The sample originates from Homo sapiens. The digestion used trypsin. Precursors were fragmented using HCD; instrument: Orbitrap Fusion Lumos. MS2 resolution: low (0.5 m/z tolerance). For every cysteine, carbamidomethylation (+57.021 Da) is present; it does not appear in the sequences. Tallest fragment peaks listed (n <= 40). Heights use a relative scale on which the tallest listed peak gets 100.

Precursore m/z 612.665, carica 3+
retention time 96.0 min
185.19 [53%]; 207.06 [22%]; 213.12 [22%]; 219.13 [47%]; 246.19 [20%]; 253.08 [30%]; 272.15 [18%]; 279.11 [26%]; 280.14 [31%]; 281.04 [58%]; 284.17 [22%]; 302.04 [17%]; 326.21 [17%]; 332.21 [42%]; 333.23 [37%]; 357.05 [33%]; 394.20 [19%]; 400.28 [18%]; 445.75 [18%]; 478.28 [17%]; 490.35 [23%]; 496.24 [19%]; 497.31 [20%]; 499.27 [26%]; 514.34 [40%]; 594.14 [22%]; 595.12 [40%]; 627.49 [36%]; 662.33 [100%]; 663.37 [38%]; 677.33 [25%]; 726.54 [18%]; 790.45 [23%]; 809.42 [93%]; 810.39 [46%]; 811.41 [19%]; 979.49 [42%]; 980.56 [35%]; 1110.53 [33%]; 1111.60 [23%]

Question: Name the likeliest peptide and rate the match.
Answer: LVSTLLVMGIFGDEDVK, probability 0.99

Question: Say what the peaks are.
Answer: 246.19 = y2, 662.33 = y6, 809.42 = y7, 979.49 = y9, 1110.53 = y10, 213.12 = b2, 627.49 = b6, 726.54 = b7, 497.31 = b5-NH3, 185.19 = a2, 272.15 = a3, 490.35 = y4 or y9²⁺, 514.34 = b5 or b10²⁺, 663.37 = y6 M+1, 810.39 = y7 M+1, 1111.60 = y10 M+1

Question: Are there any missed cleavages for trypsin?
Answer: Zero.

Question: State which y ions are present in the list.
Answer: y2, y6, y7, y9 and y10.

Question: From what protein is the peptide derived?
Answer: Ryanodine receptor 1 (RYR1, P21817), residues 1844 to 1860.